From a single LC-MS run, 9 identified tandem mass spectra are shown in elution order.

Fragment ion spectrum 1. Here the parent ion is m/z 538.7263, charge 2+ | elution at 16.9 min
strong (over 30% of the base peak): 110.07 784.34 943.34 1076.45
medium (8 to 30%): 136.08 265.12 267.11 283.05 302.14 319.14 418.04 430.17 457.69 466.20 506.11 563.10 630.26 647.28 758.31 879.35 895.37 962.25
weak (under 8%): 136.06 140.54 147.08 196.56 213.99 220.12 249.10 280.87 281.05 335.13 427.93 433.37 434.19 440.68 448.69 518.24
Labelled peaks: 319.14 is y2 +HY, 518.24 is y4 +AQ, 647.28 is y5 +E, 784.34 is y6 +H, 430.17 is b3 +YEH, 630.26 is b5 +EA, 758.31 is b6 +Q, 895.37 is b7 +H, 265.12 is a2, 1076.45 is precursor, 249.10 is internal-EH-H2O, 267.11 is internal-EH, 466.20 is internal-HEAQ, 110.07 is imm H, 136.08 is imm Y
Call: YEHEAQHY - firm
PTMs: none; Calculated mass: 1075.4359 Da; Error: +2.0 ppm; Backbone bonds with an ion: 6 of 7; Taxon: Homo sapiens

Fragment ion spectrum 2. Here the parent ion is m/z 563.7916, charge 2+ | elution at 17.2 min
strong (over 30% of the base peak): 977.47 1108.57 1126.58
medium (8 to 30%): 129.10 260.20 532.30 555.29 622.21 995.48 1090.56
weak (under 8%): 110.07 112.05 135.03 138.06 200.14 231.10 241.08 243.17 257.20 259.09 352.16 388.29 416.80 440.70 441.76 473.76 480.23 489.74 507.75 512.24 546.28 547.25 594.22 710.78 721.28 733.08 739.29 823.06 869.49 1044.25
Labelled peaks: 260.20 is y2 +KL, 388.29 is y3 +K, 259.09 is b2 +EE, 739.29 is b6, 995.48 is b8 +KK, 243.17 is y2-NH3, 241.08 is b2-H2O, 622.21 is b5-H2O, 721.28 is b6-H2O, 977.47 is b8-H2O, 231.10 is a2, 555.29 is precursor-NH3(2+), 1126.58 is precursor, 352.16 is internal-DHV, 110.07 is imm H
Call: EEEDHVKKL - firm
PTMs: none; Calculated mass: 1125.5666 Da; Error: +1.8 ppm; Backbone bonds with an ion: 4 of 8; Taxon: Homo sapiens

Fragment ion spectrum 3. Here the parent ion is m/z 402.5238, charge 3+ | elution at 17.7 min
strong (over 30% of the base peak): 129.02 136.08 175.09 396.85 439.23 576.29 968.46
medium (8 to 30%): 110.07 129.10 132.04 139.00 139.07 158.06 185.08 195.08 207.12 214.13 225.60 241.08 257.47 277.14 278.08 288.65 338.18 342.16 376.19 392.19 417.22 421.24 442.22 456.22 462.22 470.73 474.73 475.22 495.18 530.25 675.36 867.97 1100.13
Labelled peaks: 439.23 is y3 +RTY, 576.29 is y4 +H, 288.65 is y4(2+), 675.36 is y5 +V, 338.18 is y5(2+), 417.22 is y7(2+) +GT, 474.73 is y8(2+) +D, 462.22 is b8(2+), 530.25 is y9-H2O(2+), 241.08 is b2-NH3, 396.85 is precursor-NH3(3+), 110.07 is imm H, 136.08 is imm Y
Call: QEDGTVHRTY - firm
PTMs: none; Calculated mass: 1204.5473 Da; Error: +1.9 ppm; Backbone bonds with an ion: 6 of 9; Taxon: Homo sapiens

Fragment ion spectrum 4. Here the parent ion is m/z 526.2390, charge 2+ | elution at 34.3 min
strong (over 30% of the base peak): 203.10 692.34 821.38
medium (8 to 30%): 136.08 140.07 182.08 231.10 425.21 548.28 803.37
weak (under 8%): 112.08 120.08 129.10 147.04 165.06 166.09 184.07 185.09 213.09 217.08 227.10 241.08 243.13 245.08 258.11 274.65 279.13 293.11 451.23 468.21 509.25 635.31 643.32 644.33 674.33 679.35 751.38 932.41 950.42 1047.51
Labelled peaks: 166.09 is y1 +F, 451.23 is y3 +RE, 548.28 is y4 +P, 274.65 is y4(2+), 635.31 is y5 +S, 692.34 is y6 +G, 821.38 is y7 +E, 950.42 is y8 +E, 231.10 is b2 +TE, 674.33 is y6-H2O, 803.37 is y7-H2O, 932.41 is y8-H2O, 213.09 is b2-H2O, 203.10 is a2, 185.09 is internal-SP, 120.08 is imm F
Call: TEEGSPREF - firm
PTMs: none; Calculated mass: 1050.4618 Da; Error: +1.6 ppm; Backbone bonds with an ion: 7 of 8; Taxon: Homo sapiens

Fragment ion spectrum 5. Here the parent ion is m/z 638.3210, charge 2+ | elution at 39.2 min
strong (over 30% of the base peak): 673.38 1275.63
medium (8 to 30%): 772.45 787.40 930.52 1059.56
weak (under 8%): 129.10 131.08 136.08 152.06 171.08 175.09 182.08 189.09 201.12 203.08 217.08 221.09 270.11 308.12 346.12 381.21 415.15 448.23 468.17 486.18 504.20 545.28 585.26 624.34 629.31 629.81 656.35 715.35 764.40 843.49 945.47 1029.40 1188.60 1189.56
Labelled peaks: 448.23 is y3 +RSW, 673.38 is y5 +PK, 772.45 is y6 +V, 843.49 is y7 +A, 930.52 is y8 +S, 1059.56 is y9 +E, 1188.60 is y10 +E, 217.08 is b2 +SE, 346.12 is b3 +E, 504.20 is b5 +SA, 656.35 is y5-NH3, 415.15 is b4-H2O, 486.18 is b5-H2O, 585.26 is b6-H2O, 189.09 is a2, 629.31 is precursor-H2O(2+), 629.81 is precursor-NH3(2+), 1275.63 is precursor
Call: SEESAVPKRSW - firm
PTMs: none; Calculated mass: 1274.6255 Da; Error: +1.5 ppm; Backbone bonds with an ion: 7 of 10; Taxon: Homo sapiens

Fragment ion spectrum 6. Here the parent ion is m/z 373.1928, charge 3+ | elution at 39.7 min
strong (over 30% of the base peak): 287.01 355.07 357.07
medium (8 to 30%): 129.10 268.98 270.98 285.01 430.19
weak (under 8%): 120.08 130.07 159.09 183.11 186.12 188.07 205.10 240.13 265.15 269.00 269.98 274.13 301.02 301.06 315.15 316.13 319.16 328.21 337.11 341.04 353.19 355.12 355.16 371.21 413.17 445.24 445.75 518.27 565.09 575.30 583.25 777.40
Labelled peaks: 205.10 is y1 +W, 518.27 is y4 +GKQ, 575.30 is y5 +G, 430.19 is b4, 315.15 is y2-H2O, 316.13 is y2-NH3, 240.13 is b2-H2O, 413.17 is b4-NH3, 159.09 is imm W
Call: KEGDLGGKQW - good
PTMs: none; Calculated mass: 1116.5564 Da; Error: +0.2 ppm; Backbone bonds with an ion: 4 of 9; Taxon: Homo sapiens

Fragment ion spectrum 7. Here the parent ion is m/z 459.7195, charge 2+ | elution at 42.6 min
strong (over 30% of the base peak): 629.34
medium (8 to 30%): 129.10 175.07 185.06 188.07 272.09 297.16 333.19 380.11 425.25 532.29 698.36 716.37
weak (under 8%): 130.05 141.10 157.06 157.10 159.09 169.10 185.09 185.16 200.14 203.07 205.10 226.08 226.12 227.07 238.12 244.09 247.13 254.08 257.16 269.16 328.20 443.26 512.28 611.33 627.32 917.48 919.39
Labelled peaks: 205.10 is y1 +W, 333.19 is y2 +K, 532.29 is y5 +AGA, 629.34 is y6 +P, 716.37 is y7 +S, 203.07 is b2 +DS, 698.36 is y7-H2O, 185.06 is b2-H2O, 272.09 is b3-H2O, 175.07 is a2, 141.10 is internal-PA-CO, 157.10 is internal-SP-CO, 169.10 is internal-PA, 185.09 is internal-SP, 200.14 is internal-AK, 226.12 is internal-PAG, 257.16 is internal-GAK, 297.16 is internal-PAGA, 328.20 is internal-AGAK, 425.25 is internal-PAGAK, 159.09 is imm W
Call: DSSPAGAKW - firm
PTMs: none; Calculated mass: 917.4243 Da; Error: +0.2 ppm; Backbone bonds with an ion: 5 of 8; Taxon: Homo sapiens

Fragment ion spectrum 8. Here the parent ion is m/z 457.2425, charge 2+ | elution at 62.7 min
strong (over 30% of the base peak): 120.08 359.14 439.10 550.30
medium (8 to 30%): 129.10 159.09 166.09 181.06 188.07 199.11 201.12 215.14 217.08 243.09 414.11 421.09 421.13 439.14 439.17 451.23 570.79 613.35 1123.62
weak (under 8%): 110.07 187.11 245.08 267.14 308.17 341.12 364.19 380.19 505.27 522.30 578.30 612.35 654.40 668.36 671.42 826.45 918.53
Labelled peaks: 166.09 is y1 +F, 267.14 is y2 +T, 364.19 is y3 +P, 380.19 is b3 +LEH, 451.23 is b4 +A, 550.30 is b5 +V, 215.14 is a2, 522.30 is a5, 308.17 is internal-HAV, 110.07 is imm H, 120.08 is imm F
Call: LEHAVPTF - firm
PTMs: none; Calculated mass: 912.4705 Da; Error: -0.1 ppm; Backbone bonds with an ion: 5 of 7; Taxon: Homo sapiens

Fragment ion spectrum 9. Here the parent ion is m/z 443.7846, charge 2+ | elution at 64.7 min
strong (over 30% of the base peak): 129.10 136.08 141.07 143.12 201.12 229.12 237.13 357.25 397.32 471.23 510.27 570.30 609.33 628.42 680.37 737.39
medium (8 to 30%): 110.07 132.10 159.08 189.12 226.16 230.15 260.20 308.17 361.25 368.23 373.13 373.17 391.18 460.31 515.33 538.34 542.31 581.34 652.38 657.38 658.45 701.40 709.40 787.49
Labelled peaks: 132.10 is y1 +L, 260.20 is y2 +K, 361.25 is y3 +T, 460.31 is y4 +V, 658.45 is y6 +VV, 787.49 is y7 +E, 229.12 is b2 +VE, 201.12 is a2
Call: VEVVVTKL - firm
PTMs: none; Calculated mass: 885.5535 Da; Error: +1.3 ppm; Backbone bonds with an ion: 6 of 7; Taxon: Homo sapiens

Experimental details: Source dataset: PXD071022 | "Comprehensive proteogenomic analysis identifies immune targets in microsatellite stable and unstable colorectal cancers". Organism: Homo sapiens. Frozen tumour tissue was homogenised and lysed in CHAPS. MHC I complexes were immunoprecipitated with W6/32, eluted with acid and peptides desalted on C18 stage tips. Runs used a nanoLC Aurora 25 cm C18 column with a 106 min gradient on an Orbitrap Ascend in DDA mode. Recorded for this sample: material: primary tumor tissue (large intestine); clinical group: colorectal adenocarcinoma; extract: HLA class I peptides (W6/32 immunoprecipitation). No protease was used to prepare these peptides. Acquisition was done on Orbitrap Ascend.